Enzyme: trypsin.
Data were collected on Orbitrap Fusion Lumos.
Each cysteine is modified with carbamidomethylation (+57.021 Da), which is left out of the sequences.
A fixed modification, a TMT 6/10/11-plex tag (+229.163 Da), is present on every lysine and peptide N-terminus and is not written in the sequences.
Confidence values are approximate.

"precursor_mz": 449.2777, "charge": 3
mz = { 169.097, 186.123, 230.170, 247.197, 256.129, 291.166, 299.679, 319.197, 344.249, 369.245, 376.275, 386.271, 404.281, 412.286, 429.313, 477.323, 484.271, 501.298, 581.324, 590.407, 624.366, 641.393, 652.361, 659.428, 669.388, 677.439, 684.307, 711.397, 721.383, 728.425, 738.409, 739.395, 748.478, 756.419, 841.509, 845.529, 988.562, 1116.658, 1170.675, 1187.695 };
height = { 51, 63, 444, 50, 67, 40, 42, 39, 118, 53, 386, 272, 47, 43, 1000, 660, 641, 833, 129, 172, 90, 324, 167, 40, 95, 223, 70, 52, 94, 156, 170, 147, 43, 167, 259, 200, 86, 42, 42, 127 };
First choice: RDPASLTK, 0.99
Formula: C53[13C]8H106N14[15N]2O17; Monoisotopic mass: 1344.8131 Da; Intensity explained: 71%; Bonds covered: 7 of 7; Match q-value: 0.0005; Neutral mass: 1344.811 Da
Ions assigned: internal PA 169.097, cleaved tag 230.170, internal PAS 256.129, b3-NH3++ 291.166, b3++ 299.679, y1 376.275, b1 386.271, y2 477.323, b2-NH3 484.271, b2 501.298, b3-NH3 581.324, y3 590.407, a4 641.393, b4-NH3 652.361, y4-H2O 659.428, b4 669.388, y4 677.439, a5 728.425, b5-H2O 738.409, b5-NH3 739.395, y5 748.478, b5 756.419, y6 845.529